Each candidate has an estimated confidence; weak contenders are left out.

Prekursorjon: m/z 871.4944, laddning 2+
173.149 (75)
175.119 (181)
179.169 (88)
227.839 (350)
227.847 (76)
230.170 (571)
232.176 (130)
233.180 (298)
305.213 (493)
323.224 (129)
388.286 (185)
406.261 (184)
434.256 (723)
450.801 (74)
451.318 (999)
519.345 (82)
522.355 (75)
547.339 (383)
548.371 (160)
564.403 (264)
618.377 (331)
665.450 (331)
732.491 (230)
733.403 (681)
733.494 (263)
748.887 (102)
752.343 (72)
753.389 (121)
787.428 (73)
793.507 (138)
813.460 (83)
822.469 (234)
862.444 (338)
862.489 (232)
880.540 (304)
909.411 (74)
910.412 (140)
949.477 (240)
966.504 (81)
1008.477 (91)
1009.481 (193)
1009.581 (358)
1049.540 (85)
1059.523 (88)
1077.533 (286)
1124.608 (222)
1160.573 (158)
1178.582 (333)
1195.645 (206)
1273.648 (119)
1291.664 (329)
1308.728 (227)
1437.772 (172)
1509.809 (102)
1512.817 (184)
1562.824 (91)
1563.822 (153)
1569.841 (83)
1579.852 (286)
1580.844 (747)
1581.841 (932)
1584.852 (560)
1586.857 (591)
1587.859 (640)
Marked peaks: 305.213 is intact tag, 406.261 is a1, 434.256 is b1, 451.318 is y1, 519.345 is a2, 547.339 is b2, 564.403 is y2, 618.377 is b3, 665.450 is y3, 733.403 is b4, 793.507 is y4, 862.444 is b5, 862.489 is prec-H2O++, 880.540 is y5, 949.477 is b6, 1009.581 is y6, 1049.540 is a7, 1059.523 is b7-H2O, 1077.533 is b7, 1124.608 is y7, 1160.573 is b8-H2O, 1178.582 is b8, 1195.645 is y8, 1273.648 is b9-H2O, 1291.664 is b9, 1308.728 is y9
Interpretation: (tmtpro)-ELADESQTLK(tmtpro)
Chance of being right: 99%
Runners-up: none
Mods: a TMTpro tag on the N-terminus and a TMTpro tag on K10
Elemental formula: C63[13C]14H130N14[15N]4O26
Bonds covered: 9 of 9
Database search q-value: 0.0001
Protein: NSFL1 cofactor p47 (NSFL1C, Q9UNZ2)
Protein's organism: Homo sapiens
Residues the ladder does not order: none

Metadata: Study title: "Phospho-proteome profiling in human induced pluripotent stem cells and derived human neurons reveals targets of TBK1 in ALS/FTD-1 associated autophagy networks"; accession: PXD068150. The sample was prepared from Homo sapiens. Sample details: method: TMTpro 18-plex, Orbitrap HCD MS2. Protease for the digest: trypsin. These are HCD spectra.